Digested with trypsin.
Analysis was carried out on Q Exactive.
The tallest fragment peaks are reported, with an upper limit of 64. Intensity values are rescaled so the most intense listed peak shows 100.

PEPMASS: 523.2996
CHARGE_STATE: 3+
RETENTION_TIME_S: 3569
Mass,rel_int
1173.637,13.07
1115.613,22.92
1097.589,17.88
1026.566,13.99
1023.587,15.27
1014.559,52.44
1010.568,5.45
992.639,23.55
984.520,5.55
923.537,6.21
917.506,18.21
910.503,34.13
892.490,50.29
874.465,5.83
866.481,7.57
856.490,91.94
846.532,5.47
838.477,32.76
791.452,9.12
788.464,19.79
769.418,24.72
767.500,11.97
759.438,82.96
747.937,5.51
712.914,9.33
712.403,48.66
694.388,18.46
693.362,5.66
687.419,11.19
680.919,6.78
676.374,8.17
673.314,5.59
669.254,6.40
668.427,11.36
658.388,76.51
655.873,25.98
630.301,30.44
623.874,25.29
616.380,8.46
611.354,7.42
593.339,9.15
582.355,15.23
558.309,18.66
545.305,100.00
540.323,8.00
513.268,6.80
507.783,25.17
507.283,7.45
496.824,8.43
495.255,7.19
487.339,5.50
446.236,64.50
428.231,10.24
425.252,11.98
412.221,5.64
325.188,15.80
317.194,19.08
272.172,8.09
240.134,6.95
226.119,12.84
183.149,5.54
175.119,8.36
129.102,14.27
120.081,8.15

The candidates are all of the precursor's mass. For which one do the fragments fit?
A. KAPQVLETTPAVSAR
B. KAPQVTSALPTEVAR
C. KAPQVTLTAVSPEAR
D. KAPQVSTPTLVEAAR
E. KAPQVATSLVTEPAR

D. b and y ions that find a matching peak: 2 for A, 4 for B, 2 for C, 12 for D and 2 for E.

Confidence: very high, 99%
Assigned peaks:
y1 +R 175.119
y3 +AA 317.194
y4 +E 446.236
y5 +V 545.305
y6 +L 658.388
y7 +T 759.438
y8 +P 856.490
b4 425.252
b6 +VS 611.354
b7 +T 712.403
b9 +PT 910.503
b10 +L 1023.587
y4-H2O 428.231
y8-H2O 838.477
y10-H2O 1026.566
y13-NH3(2+) 676.374
b6-H2O 593.339
b7-H2O 694.388
b8-H2O 791.452
b9-H2O 892.490
internal-PQ 226.119
internal-PQV 325.188
internal-PQVS 412.221
internal-PQVST 513.268